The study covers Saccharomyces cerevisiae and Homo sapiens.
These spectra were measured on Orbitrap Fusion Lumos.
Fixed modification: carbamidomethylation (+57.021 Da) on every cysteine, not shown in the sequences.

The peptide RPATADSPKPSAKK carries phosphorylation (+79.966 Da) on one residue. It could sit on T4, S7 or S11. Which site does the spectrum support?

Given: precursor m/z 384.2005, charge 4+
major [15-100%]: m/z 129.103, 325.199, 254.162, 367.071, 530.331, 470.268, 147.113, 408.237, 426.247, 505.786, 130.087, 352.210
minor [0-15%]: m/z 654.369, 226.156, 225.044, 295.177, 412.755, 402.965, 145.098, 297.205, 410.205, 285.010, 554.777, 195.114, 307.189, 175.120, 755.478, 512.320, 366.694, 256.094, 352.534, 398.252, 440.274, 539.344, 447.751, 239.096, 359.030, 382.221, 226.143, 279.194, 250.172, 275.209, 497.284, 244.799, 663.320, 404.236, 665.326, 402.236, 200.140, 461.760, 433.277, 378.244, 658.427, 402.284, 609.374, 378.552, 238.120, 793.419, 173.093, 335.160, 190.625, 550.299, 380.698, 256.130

The residue carrying it is S7: RPATADS(+79.97)PKPSAKK. The assignment to S7 agrees with b4 at 426.247, b5 at 497.284 and y10^2+ at 554.777, while the assignment to T4 does not. Checked against y4^3+ at 145.098, y5 at 530.331 and y7 at 755.478: S7 fits, no fit for S11.

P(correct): 99%
Identified fragments: 129.10 (y1-18), 130.09 (y1-17), 145.10 (y4^3+), 147.11 (y1), 173.09 (AT internal), 200.14 (AK internal), 226.16 (PK internal), 238.12 (PSA-18 internal), 254.16 (b2), 256.13 (PSA internal), 275.21 (y2), 297.21 (a3), 307.19 (b3-18), 325.20 (b3), 378.24 (y7^2+), 398.25 (a4), 408.24 (b4-18), 412.76 (y8-98^2+), 426.25 (b4), 433.28 (y4), 470.27 (y9-98^2+), 497.28 (b5), 505.79 (y10-98^2+), 512.32 (y5-18), 530.33 (y5), 554.78 (y10^2+), 609.37 (PKPSAK internal), 658.43 (y6), 755.48 (y7)